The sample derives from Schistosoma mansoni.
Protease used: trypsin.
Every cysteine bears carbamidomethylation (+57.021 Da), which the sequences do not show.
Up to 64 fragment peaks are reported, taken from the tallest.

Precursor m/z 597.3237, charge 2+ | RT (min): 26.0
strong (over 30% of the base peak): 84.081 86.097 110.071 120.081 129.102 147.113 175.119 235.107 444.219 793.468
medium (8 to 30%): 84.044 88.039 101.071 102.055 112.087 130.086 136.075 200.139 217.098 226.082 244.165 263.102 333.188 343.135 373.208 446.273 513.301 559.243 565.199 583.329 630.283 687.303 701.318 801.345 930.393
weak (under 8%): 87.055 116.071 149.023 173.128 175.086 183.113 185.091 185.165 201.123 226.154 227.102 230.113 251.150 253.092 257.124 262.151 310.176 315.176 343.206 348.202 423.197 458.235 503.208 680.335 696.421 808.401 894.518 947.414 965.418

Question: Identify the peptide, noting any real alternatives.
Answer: {"GNQTPLHIASR": "confident"}

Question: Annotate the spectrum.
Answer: y1 +R (175.119), y2 +S (262.151), y3 +A (333.188), y4 +I (446.273), y5 +H (583.329), y6 +L (696.421), y7 +P (793.468), y8 +T (894.518), y3-H2O (315.176), b9-NH3++ (458.235), internal PLH (348.202), imm. Q-NH3 (84.044), imm. L/I (86.097), imm. N (87.055), imm. Q (101.071), imm. H (110.071), imm. R-NH3 (112.087)
Probably mixed in: DFENQDGPDR (2+), giving b2 (263.102), y4 (444.219), y5 (559.243), y6 (687.303), y7 (801.345), y8 (930.393)